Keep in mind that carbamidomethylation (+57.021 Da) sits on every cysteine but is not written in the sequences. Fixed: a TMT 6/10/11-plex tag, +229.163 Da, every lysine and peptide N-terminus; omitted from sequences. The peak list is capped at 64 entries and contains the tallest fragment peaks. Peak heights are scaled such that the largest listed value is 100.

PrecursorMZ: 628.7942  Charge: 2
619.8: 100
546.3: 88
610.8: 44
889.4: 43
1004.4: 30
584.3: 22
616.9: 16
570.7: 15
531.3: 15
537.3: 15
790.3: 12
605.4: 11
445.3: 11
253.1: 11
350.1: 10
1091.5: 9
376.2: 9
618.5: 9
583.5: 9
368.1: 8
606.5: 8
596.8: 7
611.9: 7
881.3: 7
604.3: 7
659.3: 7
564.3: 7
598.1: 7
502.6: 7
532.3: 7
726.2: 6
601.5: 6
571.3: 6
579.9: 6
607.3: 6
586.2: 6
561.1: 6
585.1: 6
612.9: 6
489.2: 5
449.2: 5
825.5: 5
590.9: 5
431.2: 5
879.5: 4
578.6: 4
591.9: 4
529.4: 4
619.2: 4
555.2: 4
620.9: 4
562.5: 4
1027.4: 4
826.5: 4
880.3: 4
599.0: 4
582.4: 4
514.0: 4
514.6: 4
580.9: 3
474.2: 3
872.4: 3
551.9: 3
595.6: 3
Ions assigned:
- p-H2O++, 619.8
- b7, 889.4
- b8, 1004.4
- b3, 531.3
- b6, 790.3
- y2, 253.1
- y3-H2O, 350.1
- b9, 1091.5
- b4, 618.5
- y3, 368.1
- b3 isotope, 532.3
- y7, 726.2
- y4-H2O, 449.2
ID: ETASGDVDSF
How sure: high
Lower-ranked matches: none found
Mods: only the fixed ones | Precursor error: -2.6 ppm | Matched intensity: 37% | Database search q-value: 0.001 | Stretches of unproven order: E1-A3, G5-D6

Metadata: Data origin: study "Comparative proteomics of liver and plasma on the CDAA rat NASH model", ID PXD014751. Species: Rattus norvegicus. Sample conditions: strain: Han Wistar (RjHan:WI); time: 12 weeks on diet; diet: CDAA and CSAA animals mixed in one TMT plex. The digestion used trypsin. Mass spectrometer Orbitrap Fusion Lumos, fragmentation CID. Expect fragment mass errors of up to 0.5 m/z.